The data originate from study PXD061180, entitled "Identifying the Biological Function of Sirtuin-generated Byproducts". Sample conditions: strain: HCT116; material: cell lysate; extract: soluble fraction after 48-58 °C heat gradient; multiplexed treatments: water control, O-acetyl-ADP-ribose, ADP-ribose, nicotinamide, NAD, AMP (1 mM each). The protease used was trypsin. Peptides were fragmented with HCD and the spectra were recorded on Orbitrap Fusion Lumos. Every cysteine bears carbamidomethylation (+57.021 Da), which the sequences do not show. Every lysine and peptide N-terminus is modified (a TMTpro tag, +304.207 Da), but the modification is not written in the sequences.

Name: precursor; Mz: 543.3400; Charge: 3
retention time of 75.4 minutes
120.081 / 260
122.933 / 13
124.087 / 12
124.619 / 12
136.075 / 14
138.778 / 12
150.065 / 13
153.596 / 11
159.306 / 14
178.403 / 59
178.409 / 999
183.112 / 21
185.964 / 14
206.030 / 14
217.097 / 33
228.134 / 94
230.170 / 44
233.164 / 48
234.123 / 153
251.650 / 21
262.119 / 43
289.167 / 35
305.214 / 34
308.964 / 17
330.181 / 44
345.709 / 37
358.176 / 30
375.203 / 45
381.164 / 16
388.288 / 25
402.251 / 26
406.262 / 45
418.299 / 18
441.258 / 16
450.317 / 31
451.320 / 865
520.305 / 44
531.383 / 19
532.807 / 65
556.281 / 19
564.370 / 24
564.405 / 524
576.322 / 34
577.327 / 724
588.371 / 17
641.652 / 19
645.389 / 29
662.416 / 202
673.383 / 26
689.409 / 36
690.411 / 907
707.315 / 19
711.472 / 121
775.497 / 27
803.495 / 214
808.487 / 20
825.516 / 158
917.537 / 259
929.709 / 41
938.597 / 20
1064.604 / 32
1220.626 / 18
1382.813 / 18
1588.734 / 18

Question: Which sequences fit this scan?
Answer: TNGLINFIK [very high]

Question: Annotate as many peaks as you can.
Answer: immonium F 120.081, int. IN 228.134, int. NF-CO 234.123, int. NF 262.119, whole tag 305.214, int. INF 375.203, b1 406.262, y1 451.320, b2 520.305, y2 564.405, b3 577.327, a4 662.416, b4-NH3 673.383, b4 690.411, y3 711.472, a5 775.497, b5 803.495, y4-NH3 808.487, y4 825.516, b6 917.537, y5 938.597, b7 1064.604

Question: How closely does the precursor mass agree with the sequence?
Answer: The calculated m/z comes out at 543.3391, for an error of +1.7 ppm.

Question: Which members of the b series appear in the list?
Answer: b1, b2, b3, b4, b5, b6 and b7.

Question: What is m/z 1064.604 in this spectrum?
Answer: Ion: b7. m/z: 1064.604. Corresponds to the first 7 residues (TNGLINF), charge 1+.

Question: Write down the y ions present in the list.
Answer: y1, y2, y3, y4 and y5.